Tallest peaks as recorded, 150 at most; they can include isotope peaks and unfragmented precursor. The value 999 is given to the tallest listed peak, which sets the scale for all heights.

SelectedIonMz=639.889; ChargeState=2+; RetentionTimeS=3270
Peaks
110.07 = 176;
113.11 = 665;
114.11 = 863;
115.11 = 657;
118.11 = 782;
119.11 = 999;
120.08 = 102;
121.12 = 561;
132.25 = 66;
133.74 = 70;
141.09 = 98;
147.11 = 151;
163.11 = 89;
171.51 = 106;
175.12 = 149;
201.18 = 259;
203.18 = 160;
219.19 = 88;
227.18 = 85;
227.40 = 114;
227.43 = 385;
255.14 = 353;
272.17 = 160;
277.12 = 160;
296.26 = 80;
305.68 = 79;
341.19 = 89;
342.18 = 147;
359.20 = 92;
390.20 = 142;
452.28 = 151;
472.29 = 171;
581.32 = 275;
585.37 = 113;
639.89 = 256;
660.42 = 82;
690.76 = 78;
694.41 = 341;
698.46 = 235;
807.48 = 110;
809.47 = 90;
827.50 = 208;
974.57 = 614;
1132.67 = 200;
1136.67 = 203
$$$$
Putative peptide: (itraq8)-FELILSPR
Est. probability: 0.99
Runners-up: -
Mods: an iTRAQ 8-plex tag on the N-terminus | Formula: C53[13C]7H99N14[15N]O15 | Bonds covered: 7 of 7 | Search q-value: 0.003 | Precursor neutral mass: 1277.763 Da | Specificity: one end was not made by the enzyme | Stretches of unproven order: none
Peak identities: 113.11 [reporter] | 114.11 [reporter] | 115.11 [reporter] | 118.11 [reporter] | 119.11 [reporter] | 121.12 [reporter] | 175.12 [y1] | 227.18 [internal LI] | 255.14 [y2-NH3] | 272.17 [y2] | 341.19 [y3-H2O] | 342.18 [y3-NH3] | 359.20 [y3] | 452.28 [b1] | 472.29 [y4] | 581.32 [b2] | 585.37 [y5] | 639.89 [p(2+)] | 694.41 [b3] | 698.46 [y6] | 807.48 [b4] | 809.47 [y7-H2O] | 827.50 [y7]

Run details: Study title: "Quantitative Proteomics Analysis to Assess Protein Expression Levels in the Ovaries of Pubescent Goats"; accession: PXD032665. Sample organism: Capra hircus. Digestion of the proteins employed trypsin. Run on Q Exactive HF.